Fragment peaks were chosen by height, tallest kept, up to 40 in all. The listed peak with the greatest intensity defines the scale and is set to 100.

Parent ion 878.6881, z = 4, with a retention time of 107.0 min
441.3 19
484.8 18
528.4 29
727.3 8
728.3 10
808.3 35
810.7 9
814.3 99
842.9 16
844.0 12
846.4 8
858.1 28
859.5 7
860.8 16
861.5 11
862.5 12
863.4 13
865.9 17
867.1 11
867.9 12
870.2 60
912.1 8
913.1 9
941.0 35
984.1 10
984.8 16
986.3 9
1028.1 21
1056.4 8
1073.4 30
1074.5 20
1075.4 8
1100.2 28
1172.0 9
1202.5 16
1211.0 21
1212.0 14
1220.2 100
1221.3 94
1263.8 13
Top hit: [TMT6plex]-VLDGLTASSPGSGSSSGSNSGGAGSGSVHPGGTAGLPR (confidence 0.60)
Peak labels:
b5	727.3
y8	728.3
y30+++	842.9
y20-H2O++	859.5
y21++	912.1
y23++	984.1
y28++	1172.0
y29++	1220.2
y30++	1263.8

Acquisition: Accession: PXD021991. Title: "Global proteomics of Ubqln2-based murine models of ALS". The study covers Homo sapiens and Mus musculus. Recorded for this sample: material: hippocampus; tmt channels: Ubqln2 knockout and wild type littermates mixed; method: TMT10-plex SPS-MS3, Orbitrap Fusion; fraction: 8. Digestion protease: trypsin. Ion dissociation was performed by CID. Fragments were measured at unit resolution, so match them within 0.5 m/z.